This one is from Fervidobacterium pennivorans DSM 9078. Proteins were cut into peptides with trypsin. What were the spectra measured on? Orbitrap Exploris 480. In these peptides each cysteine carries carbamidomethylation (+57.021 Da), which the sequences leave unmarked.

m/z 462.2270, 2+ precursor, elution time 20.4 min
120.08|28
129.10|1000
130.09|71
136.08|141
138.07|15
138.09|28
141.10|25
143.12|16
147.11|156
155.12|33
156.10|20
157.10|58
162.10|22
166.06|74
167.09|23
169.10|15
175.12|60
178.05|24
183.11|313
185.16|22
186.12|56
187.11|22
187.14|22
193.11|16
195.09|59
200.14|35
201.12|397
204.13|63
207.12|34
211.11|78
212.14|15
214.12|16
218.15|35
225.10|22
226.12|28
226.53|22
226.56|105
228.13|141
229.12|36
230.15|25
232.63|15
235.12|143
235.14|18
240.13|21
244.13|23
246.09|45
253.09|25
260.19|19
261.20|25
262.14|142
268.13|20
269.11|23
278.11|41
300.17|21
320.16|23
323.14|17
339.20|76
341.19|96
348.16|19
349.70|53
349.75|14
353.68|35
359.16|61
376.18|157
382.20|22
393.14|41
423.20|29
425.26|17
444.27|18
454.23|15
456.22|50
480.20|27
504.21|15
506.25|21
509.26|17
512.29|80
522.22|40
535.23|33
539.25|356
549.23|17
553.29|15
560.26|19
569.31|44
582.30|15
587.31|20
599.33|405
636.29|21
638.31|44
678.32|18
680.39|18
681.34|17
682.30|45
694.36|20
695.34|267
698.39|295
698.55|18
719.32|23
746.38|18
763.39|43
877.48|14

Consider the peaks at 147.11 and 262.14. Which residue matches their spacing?
gap=115.03; residue=aspartate (D); residue mass=115.03

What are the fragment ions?
  147.11 y1
  262.14 y2
  376.18 y3
  539.25 y4
  638.31 y5
  695.34 y6
  229.12 b2
  129.10 y1-18
  130.09 y1-17
  244.13 y2-18
  359.16 y3-17
  522.22 y4-17
  211.11 b2-18
  268.13 b3-18
  201.12 a2
  320.16 internal-GVY
  393.14 internal-YND
  136.08 imm Y

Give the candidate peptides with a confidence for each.
EVGVYNDK
Confidence: 99%

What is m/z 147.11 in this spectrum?
Ion: y1. m/z: 147.11. Corresponds to the last residue (K), charge 1+.